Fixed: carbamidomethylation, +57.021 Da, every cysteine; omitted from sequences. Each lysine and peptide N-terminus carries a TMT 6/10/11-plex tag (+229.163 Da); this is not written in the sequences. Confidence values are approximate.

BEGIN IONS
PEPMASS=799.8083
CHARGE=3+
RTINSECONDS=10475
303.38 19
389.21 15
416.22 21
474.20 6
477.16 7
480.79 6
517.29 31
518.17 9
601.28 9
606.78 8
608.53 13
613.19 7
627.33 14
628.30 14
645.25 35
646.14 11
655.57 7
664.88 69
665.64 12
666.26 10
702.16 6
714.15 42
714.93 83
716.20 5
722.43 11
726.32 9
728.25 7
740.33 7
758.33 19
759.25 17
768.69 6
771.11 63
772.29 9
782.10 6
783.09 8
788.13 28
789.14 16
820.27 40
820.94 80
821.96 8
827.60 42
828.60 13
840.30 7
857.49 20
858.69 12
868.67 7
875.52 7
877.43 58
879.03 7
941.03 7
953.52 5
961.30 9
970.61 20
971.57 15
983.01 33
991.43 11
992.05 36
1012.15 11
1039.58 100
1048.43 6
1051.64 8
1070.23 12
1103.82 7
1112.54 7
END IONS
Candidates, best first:
  SAGPALTPYQIVLVLQTLQR [0.99]
Modified residues: only the fixed ones
Formula: C107[13C]4H186N27[15N]O30
Cleavages seen: 12 of 19
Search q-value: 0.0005
Source protein: CRE-RME-8 protein (PAPYR_609, A0ABQ8UXX0)
Taxon: Paratrimastix pyriformis
Observed mass: 2396.403 Da
Stretches of unproven order: S1-A5, P8-Q10, Q19-R20
Interpreted peaks: 303.38: y2, 416.22: y3, 517.29: y4, 518.17: y4 iso1, 608.53: b10^2+, 613.19: b5, 627.33: y5-H2O, 645.25: y5, 646.14: y5 iso1, 664.88: b11^2+, 714.15: b12^2+, 726.32: b6, 740.33: y6-H2O, 758.33: y6, 771.11: b13^2+, 820.94: b14^2+, 827.60: b7, 828.60: b7 iso1, 857.49: y7, 877.43: b15^2+, 941.03: b16^2+, 953.52: y8-NH3, 970.61: y8, 971.57: y8 iso1, 992.05: b17^2+, 1051.64: y9-H2O

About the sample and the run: The sample material stems from Paratrimastix pyriformis. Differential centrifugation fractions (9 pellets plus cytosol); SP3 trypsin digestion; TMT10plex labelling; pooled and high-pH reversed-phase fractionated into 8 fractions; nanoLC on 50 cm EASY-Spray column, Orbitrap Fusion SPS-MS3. Sample details: material: cells; tmt channels: differential centrifugation subcellular fractions (LOPIT). The proteins underwent trypsin digestion. The peptide ions were fragmented by CID; the mass spectrometer was Orbitrap Fusion. The fragment scans are low resolution (about ±0.5 m/z).